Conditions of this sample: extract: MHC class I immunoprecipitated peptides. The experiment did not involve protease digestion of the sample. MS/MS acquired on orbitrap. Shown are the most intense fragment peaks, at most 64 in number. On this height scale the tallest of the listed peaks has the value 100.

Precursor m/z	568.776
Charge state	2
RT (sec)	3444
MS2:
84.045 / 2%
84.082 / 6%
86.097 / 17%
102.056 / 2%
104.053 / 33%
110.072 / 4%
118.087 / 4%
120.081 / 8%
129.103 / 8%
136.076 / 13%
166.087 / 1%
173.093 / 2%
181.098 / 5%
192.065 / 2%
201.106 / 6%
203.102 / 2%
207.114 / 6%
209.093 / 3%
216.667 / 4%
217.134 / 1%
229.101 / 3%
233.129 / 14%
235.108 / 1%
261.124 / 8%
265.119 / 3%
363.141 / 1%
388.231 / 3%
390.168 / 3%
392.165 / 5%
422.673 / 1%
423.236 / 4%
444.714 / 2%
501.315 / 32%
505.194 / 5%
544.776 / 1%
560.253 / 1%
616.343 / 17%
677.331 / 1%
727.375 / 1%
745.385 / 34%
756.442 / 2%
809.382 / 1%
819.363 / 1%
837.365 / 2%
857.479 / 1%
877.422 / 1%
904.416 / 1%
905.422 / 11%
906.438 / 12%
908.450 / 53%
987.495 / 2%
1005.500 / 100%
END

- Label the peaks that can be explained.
  118.09 y1 +V, 388.23 y3 +RN, 501.32 y4 +I, 616.34 y5 +D, 745.39 y6 +E, 908.45 y7 +Y, 1005.50 y8 +P, 229.10 b2 +MP, 392.17 b3 +Y, 905.42 b7, 727.38 y6-H2O, 987.50 y8-H2O, 201.11 a2, 877.42 a7, 233.13 int. PY-CO, 261.12 int. PY, 390.17 int. PYE, 505.19 int. PYED, 84.05 imm(E-H2O), 86.10 imm(L/I), 102.06 imm(E), 104.05 imm(M), 136.08 imm(Y)

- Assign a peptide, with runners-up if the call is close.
  MPYEDIRNV [very strong, 99%]